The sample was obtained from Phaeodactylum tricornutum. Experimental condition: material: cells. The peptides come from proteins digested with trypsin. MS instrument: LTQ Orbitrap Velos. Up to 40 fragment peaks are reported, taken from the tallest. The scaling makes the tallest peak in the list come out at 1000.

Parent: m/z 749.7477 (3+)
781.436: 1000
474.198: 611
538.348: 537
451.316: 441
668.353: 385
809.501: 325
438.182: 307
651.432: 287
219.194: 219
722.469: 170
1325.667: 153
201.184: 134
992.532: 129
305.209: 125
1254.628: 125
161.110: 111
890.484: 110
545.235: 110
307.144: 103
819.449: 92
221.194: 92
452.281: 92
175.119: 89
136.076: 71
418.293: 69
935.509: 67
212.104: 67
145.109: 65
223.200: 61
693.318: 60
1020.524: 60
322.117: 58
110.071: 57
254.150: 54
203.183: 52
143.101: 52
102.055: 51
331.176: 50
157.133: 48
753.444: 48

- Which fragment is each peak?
  y1 at 451.316 | y2 at 538.348 | y3 at 651.432 | y4 at 722.469 | y5 at 809.501 | b1 at 452.281 | b3 at 668.353 | b4 at 781.436 | b6 at 935.509 | b7 at 992.532 | b9 at 1254.628 | b10 at 1325.667 | a4 at 753.444 | internal PGG at 212.104 | internal PGGFD at 474.198 | internal PGGFDA at 545.235 | whole tag at 305.209

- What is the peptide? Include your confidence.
  1) (+304.21)-FTDIPGGFDALSAISK(+304.21) | very high

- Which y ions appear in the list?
  y1, y2, y3, y4 and y5.

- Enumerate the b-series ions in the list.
  b1, b3, b4, b6, b7, b9 and b10.